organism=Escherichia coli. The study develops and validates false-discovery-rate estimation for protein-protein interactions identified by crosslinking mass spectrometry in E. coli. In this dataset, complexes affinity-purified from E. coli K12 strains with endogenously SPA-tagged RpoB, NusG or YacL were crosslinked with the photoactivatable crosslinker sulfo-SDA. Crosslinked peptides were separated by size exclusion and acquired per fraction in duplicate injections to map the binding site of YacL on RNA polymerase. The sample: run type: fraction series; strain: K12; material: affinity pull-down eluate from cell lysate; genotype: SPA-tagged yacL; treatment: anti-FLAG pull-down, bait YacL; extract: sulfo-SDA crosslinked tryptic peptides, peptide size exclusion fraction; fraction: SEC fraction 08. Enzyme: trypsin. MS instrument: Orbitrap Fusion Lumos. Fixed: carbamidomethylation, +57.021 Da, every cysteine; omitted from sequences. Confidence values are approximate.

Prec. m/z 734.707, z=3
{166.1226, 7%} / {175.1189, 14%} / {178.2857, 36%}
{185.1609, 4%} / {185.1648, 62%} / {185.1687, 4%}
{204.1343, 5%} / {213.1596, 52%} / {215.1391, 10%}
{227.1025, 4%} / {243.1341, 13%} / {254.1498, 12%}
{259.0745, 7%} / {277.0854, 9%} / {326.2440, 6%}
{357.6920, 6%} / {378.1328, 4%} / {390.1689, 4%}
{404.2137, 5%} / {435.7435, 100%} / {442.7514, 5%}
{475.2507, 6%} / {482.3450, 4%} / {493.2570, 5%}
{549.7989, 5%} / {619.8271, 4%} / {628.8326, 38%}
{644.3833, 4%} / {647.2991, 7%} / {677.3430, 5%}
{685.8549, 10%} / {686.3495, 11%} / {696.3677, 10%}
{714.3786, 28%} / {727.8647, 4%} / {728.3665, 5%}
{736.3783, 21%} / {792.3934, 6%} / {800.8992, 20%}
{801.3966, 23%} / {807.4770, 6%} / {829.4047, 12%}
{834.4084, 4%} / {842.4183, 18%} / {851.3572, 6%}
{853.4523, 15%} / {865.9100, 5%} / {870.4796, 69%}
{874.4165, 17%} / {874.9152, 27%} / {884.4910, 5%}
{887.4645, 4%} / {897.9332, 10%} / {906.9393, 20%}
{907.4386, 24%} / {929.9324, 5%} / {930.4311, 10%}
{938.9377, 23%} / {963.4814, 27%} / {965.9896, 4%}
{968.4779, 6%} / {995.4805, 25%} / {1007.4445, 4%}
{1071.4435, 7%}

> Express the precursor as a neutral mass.
The expression (m/z − 1.00728) × 3 evaluates to 2201.099 Da.

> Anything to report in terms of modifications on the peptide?
Yes. Reportable: oxidation on M5.

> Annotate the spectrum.
175.1189 -> y1 | 644.3833 -> y5 | 870.4796 -> y7 | 435.7435 -> y7(2+) | 493.2570 -> y8(2+) | 549.7989 -> y9(2+) | 628.8326 -> y11(2+) | 685.8549 -> y12(2+) | 736.3783 -> y13(2+) | 800.8992 -> y14(2+) | 874.4165 -> y15(2+) | 938.9377 -> y16(2+) | 995.4805 -> y17(2+) | 213.1596 -> b2 | 326.2440 -> b3 | 853.4523 -> y7-NH3 | 968.4779 -> y8-NH3 | 619.8271 -> y11-H2O(2+) | 677.3430 -> y12-NH3(2+) | 727.8647 -> y13-NH3(2+) | 792.3934 -> y14-NH3(2+) | 842.4183 -> y15-CH4SO(2+) | 865.9100 -> y15-NH3(2+) | 906.9393 -> y16-CH4SO(2+) | 929.9324 -> y16-H2O(2+) | 930.4311 -> y16-NH3(2+) | 963.4814 -> y17-CH4SO(2+) | 185.1648 -> a2 | 215.1391 -> int TI | 227.1025 -> int PE | 243.1341 -> int IE | 259.0745 -> int EM(ox)-H2O | 277.0854 -> int EM(ox) | 378.1328 -> int M(ox)ET | 390.1689 -> int IEM(ox) | 696.3677 -> int PEEAIR | 728.3665 -> y13-NH3(2+) M+1 | 801.3966 -> y14(2+) M+1 | 874.9152 -> y15(2+) M+1 | 907.4386 -> y16-CH4SO(2+) M+1

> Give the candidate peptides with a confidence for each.
LVIEM(ox)ETNGTIDPEEAIRR (confidence 99%)

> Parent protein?
DNA-directed RNA polymerase subunit alpha (rpoA, P0A7Z6), residues 201 to 219.

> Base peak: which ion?
mz=435.7435; ion=y7(2+); description=the last 7 residues (PEEAIRR), charge 2+

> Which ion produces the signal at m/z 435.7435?
The annotation at m/z 435.7435 is y7(2+), which stands for the last 7 residues (PEEAIRR), charge 2+.